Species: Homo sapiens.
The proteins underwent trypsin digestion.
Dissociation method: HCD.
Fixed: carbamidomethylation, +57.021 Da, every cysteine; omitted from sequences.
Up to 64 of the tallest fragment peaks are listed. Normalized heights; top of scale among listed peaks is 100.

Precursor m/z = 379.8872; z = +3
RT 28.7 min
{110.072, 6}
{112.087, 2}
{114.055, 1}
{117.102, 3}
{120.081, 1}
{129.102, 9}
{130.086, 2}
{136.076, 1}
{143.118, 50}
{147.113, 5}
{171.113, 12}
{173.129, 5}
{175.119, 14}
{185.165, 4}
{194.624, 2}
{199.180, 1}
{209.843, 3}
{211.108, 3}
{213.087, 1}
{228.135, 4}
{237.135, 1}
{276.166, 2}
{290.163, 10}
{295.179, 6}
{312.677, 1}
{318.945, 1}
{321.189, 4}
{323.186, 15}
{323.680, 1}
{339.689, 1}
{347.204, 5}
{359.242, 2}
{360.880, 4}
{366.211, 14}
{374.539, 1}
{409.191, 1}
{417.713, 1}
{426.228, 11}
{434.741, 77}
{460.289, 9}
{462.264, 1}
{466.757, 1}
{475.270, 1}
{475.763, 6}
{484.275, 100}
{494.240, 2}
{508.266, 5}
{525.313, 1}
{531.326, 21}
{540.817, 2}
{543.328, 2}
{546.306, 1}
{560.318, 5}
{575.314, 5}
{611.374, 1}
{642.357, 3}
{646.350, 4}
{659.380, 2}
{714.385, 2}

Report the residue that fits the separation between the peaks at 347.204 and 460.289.
Taking the difference yields 113.085, in agreement with leucine or isoleucine (L/I), residue mass 113.084.

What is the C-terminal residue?
Arginine (R).

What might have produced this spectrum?
GLVHRDLATR
Confidence: secure

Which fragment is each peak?
484.275 (y8++), 434.741 (y7++), 143.118 (a2), 323.186 (y8+++), 175.119 (y1), 366.211 (y6++), 171.113 (b2), 426.228 (y7-NH3++), 290.163 (y7+++), 460.289 (y4), 110.072 (Imm-H), 475.763 (y8-NH3++), 575.314 (y5), 347.204 (y3), 508.266 (VHRD internal), 360.880 (y9+++), 540.817 (y9++), 276.166 (y2), 112.087 (Imm-R-NH3), 714.385 (y6-NH3), 339.689 (b6++), 237.135 (VH internal), 409.191 (HRD internal), 475.270 (y8-H2O++)